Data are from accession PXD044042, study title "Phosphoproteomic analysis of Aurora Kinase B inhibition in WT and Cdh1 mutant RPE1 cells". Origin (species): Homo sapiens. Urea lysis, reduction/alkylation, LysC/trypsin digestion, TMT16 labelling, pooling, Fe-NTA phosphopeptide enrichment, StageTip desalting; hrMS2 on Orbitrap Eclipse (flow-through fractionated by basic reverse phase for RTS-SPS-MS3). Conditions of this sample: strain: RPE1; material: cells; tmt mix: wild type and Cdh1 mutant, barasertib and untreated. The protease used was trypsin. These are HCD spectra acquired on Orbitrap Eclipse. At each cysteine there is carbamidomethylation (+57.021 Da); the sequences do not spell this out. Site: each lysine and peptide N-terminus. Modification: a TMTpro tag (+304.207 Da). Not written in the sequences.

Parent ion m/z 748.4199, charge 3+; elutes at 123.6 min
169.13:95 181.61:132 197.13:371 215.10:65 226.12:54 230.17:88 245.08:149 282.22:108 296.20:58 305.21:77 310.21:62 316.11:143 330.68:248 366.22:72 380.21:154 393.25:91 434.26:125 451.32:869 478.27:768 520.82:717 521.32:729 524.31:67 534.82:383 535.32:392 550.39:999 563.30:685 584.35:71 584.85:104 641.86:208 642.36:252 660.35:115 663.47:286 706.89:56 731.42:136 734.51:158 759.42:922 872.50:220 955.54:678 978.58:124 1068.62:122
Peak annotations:
- 169.13: internal PV-CO
- 197.13: internal PV
- 215.10: internal VD
- 245.08: internal DE
- 305.21: tag ion
- 310.21: internal PVL
- 316.11: internal DEA
- 434.26: b1
- 451.32: y1
- 550.39: y2
- 563.30: b2
- 660.35: b3
- 663.47: y3
- 731.42: a4
- 734.51: y4
- 759.42: b4
- 872.50: b5
- 955.54: b6-H3PO4
- 978.58: y6
- 1068.62: b7-H3PO4
Assignment: EEPVLT(ph)LVDEAIVK
Probability correct: 99%
Also possible: none close
Formula: C86[13C]14H170N17[15N]4O33P; Calculated mass: 2242.2359 Da; Matched intensity: 57%; Bond coverage: 10 of 13; Taxon: Homo sapiens; Measured neutral mass: 2242.238 Da